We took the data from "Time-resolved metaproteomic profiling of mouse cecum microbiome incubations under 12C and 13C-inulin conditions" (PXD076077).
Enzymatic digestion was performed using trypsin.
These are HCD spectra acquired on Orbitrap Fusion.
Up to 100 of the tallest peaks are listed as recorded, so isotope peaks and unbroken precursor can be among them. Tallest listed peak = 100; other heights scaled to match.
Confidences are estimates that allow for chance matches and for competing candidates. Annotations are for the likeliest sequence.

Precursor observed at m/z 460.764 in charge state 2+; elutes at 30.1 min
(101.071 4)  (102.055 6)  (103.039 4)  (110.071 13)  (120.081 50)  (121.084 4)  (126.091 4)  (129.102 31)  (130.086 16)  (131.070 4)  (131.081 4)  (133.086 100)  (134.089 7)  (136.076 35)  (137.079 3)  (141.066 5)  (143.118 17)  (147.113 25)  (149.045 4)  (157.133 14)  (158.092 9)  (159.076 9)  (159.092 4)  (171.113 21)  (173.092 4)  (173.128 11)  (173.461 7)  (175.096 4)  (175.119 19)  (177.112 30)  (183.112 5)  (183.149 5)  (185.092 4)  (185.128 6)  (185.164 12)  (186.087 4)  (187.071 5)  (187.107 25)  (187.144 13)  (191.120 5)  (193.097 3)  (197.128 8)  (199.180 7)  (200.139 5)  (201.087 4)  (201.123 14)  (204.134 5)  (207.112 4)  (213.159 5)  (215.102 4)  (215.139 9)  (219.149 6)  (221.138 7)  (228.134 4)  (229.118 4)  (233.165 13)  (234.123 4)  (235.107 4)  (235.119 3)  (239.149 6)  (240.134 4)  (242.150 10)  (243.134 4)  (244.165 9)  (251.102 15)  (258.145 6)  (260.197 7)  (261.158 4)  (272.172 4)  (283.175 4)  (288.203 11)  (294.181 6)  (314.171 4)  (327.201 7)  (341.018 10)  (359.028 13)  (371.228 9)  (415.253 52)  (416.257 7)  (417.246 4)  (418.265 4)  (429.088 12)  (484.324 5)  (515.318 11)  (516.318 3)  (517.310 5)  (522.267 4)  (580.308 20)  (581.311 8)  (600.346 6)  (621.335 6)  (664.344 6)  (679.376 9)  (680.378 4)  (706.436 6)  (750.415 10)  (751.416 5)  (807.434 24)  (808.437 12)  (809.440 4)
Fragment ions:
102.055 imm. E
136.076 imm. Y
137.079 imm. Y 13C
143.118 a2
158.092 y1-NH3
171.113 b2
175.119 y1
242.150 b3
288.203 y2
417.246 y3
580.308 y4
581.311 y4 13C
679.376 y5
680.378 y5 13C
750.415 y6
751.416 y6 13C
807.434 y7
808.437 y7 13C
809.440 y7 13C2
Candidates:
  LGAVYELR (prob. 0.99)
Modifications: none
Chemical formula: C42H69N11O12
Explained intensity: 23%
Backbone bonds with an ion: 7 of 7
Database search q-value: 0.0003
Measured neutral mass: 919.513 Da